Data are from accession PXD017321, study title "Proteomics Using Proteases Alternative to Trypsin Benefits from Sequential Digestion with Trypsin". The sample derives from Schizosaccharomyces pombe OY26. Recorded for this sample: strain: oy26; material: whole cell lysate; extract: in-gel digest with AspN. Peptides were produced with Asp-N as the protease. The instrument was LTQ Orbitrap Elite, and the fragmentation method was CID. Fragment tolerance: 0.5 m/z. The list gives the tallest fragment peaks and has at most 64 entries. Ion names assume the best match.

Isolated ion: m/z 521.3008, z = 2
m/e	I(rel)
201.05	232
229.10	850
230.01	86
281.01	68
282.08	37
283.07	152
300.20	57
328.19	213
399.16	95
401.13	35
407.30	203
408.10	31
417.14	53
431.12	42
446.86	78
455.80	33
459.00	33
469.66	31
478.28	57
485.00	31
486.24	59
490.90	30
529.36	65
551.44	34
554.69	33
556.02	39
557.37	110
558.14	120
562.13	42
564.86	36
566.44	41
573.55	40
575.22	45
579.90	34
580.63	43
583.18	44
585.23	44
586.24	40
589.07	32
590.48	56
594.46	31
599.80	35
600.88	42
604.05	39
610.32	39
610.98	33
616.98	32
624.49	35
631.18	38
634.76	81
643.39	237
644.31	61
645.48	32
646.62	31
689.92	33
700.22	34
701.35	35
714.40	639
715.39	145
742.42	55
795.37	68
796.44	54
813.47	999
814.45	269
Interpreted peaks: 201.05 a2+, 229.10 b2+ or y2+, 328.19 b3+, 399.16 b4+, 407.30 y8++ or b8++, 529.36 y5+, 643.39 y6+, 644.31 y6+ M+1, 714.40 y7+, 715.39 y7+ M+1, 742.42 b7+, 813.47 y8+, 814.45 y8+ M+1
Match: DLVANKTAPL 0.99
Elemental formula: C46H80N12O15; Calculated monoisotopic mass: 1040.5866 Da; Backbone bonds with an ion: 5 of 9; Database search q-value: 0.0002; Organism: Schizosaccharomyces pombe; Order not shown by the fragments: D1-L2, K6-T7, A8-L10